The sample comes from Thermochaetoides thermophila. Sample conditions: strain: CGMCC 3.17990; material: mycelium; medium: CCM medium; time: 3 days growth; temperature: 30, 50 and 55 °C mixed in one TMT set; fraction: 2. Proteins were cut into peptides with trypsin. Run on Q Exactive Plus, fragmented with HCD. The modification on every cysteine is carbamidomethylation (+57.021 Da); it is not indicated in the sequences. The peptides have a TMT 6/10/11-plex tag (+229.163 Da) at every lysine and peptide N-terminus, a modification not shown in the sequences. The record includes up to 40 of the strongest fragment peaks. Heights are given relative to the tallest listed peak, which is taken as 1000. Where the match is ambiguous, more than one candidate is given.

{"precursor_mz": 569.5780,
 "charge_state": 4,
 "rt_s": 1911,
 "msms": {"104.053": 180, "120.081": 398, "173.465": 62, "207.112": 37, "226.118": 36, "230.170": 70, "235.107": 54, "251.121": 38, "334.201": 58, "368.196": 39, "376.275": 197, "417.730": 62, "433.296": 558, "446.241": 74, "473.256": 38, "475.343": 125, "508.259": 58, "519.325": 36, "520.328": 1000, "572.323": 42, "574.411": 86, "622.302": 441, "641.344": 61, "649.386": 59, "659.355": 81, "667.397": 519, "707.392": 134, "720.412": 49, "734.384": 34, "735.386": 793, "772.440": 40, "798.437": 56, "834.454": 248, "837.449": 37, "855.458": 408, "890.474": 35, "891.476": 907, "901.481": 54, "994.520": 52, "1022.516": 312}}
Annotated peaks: F immonium (120.081), y1 (376.275), y2 (475.343), y3 (574.411), b4 (659.355), whole tag (230.170), b4-H2O (641.344), b6 (901.481), b3 (572.323), b5 (772.440), b2 (473.256)
Assignment: ENVSIEFVDPQTLVVK, highly likely
PTMs: only the fixed ones | Chemical formula: C98[13C]8H173N21[15N]2O31 | Precursor error: -2.1 ppm | Organism: Chaetomium thermophilum